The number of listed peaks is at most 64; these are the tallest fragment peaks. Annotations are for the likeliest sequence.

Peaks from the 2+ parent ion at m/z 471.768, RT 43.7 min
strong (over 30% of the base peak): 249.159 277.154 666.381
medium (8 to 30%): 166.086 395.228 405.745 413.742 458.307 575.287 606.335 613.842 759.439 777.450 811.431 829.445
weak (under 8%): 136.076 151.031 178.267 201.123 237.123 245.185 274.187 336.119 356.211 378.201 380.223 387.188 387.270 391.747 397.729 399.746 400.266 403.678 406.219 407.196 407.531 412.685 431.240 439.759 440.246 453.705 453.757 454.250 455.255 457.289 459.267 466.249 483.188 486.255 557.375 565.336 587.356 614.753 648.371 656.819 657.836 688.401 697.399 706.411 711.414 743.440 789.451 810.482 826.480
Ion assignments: 166.086 (y(1)), 237.123 (y(2)), 565.336 (y(5)), 666.381 (y(6)), 829.445 (y(7)), 277.154 (b(2)), 378.201 (b(3)), 706.411 (b(6)), 777.450 (b(7)), 648.371 (y(6)-18), 811.431 (y(7)-18), 406.219 (y(7)-18(2+)), 587.356 (b(5)-18), 688.401 (b(6)-18), 759.439 (b(7)-18), 380.223 (b(7)-18(2+)), 249.159 (a(2)), 201.123 (int VT), 136.076 (immonium Y)
ID: IYTKVTAF [99%]
Modified residues: none | Elemental formula: C46H71N9O12 | Calculated mass: 941.5222 Da | Cleavages seen: 5 of 7 | Source protein: Coagulation factor X (F10, P00742) | Observed mass: 941.521 Da
Looks chimeric with: DGYFGGARV (2+, m/z 471.23): 274.187 (y(2)), 336.119 (b(3)), 459.267 (y(5)), 483.188 (b(4)), 606.335 (y(6))

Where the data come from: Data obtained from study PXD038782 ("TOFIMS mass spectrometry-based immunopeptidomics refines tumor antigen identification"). The sample material stems from Homo sapiens. Experimental condition: extract: HLA ligand immunoaffinity purification; method: Orbitrap Fusion Lumos DDA. The spectra come from peptides that were not subjected to protease digestion. Fragmentation method: CID.